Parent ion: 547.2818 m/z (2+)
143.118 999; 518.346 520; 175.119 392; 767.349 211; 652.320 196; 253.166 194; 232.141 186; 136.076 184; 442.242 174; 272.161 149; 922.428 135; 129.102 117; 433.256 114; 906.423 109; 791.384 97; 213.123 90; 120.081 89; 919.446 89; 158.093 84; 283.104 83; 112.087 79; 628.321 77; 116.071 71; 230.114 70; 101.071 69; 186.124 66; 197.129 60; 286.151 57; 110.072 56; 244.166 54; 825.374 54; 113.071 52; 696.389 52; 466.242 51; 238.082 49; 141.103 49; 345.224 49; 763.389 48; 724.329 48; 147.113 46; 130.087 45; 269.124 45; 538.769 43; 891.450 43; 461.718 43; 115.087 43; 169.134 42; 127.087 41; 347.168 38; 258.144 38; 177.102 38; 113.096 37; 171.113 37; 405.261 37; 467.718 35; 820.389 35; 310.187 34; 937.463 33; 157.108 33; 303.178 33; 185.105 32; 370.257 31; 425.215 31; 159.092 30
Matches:
- (+57.02)-IRDWYQR: 85%
Error: +2.3 ppm
Fragment matches:
143.118 999 a1; 518.346 520 unassigned; 175.119 392 y1; 767.349 211 y5; 652.320 196 y4; 253.166 194 unassigned; 232.141 186 unassigned; 136.076 184 imm(Y); 442.242 174 b3; 272.161 149 unassigned; 922.428 135 unassigned; 129.102 117 unassigned; 433.256 114 unassigned; 906.423 109 y6-NH3; 791.384 97 b5; 213.123 90 unassigned; 120.081 89 unassigned; 919.446 89 b6; 158.093 84 y1-NH3; 283.104 83 unassigned; 112.087 79 imm(R-NH3); 628.321 77 b4; 116.071 71 unassigned; 230.114 70 unassigned; 101.071 69 imm(Q); 186.124 66 unassigned; 197.129 60 unassigned; 286.151 57 y2-NH3; 110.072 56 unassigned; 244.166 54 unassigned; 825.374 54 unassigned; 113.071 52 unassigned; 696.389 52 unassigned; 466.242 51 y3; 238.082 49 unassigned; 141.103 49 unassigned; 345.224 49 unassigned; 763.389 48 a5; 724.329 48 unassigned; 147.113 46 unassigned; 130.087 45 unassigned; 269.124 45 unassigned; 538.769 43 p-NH3(2+); 891.450 43 a6; 461.718 43 unassigned; 115.087 43 unassigned; 169.134 42 unassigned; 127.087 41 unassigned; 347.168 38 unassigned; 258.144 38 unassigned; 177.102 38 unassigned; 113.096 37 unassigned; 171.113 37 b1; 405.261 37 unassigned; 467.718 35 unassigned; 820.389 35 unassigned; 310.187 34 b2-NH3; 937.463 33 unassigned; 157.108 33 y1-H2O; 303.178 33 y2; 185.105 32 unassigned; 370.257 31 unassigned; 425.215 31 b3-NH3; 159.092 30 imm(W)

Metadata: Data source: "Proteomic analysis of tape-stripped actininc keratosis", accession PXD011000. This one is from Homo sapiens. Experimental condition: material: skin stratum corneum (tape strip); clinical group: actinic keratosis lesion. Digestion enzyme: trypsin. Recorded with HCD fragmentation (instrument: Q Exactive).